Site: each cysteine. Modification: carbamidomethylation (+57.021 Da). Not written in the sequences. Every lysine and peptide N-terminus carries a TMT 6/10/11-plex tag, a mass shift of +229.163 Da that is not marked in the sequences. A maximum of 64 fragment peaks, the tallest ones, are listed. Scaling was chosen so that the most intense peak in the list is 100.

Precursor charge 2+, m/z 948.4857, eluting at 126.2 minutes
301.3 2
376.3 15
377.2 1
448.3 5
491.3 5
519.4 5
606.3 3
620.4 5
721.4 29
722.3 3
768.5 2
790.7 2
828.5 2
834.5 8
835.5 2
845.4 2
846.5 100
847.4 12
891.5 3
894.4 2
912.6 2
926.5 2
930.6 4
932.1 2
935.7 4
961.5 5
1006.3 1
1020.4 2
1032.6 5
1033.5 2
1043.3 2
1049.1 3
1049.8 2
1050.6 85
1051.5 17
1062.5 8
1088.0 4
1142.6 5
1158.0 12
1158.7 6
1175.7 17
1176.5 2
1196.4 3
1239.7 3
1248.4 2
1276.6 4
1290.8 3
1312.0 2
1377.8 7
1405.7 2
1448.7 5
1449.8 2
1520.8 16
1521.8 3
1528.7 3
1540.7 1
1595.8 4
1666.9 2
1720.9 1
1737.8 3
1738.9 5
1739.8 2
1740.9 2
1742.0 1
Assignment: AFASDITDPEEDK (0.99)
Formula: C77[13C]8H132N16[15N]2O30; Monoisotopic mass: 1894.9566 Da; Intensity explained: 81%; Cleavages seen: 11 of 12; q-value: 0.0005; Organism: Mus musculus
Assignments:
- b1, 301.3
- y1, 376.3
- y1 13C, 377.2
- b2, 448.3
- b3, 519.4
- b4, 606.3
- y3, 620.4
- b5, 721.4
- b5 13C, 722.3
- y5-H2O, 828.5
- b6, 834.5
- b6 13C, 835.5
- y5, 846.5
- y5 13C, 847.4
- b7, 935.7
- y6, 961.5
- b8-H2O, 1032.6
- b8-H2O 13C, 1033.5
- b8, 1050.6
- b8 13C, 1051.5
- y7, 1062.5
- y8-NH3, 1158.7
- y8, 1175.7
- y8 13C, 1176.5
- b10, 1276.6
- y9, 1290.8
- b11, 1405.7
- y11, 1448.7
- y11 13C, 1449.8
- b12, 1520.8
- b12 13C, 1521.8
- y12, 1595.8

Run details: The biological source of the sample is Mus musculus. Enzyme: trypsin. Mass spectrometer: Orbitrap Fusion Lumos. Fragmentation method: CID. Low-resolution MS/MS; allow 0.5 m/z on fragment masses.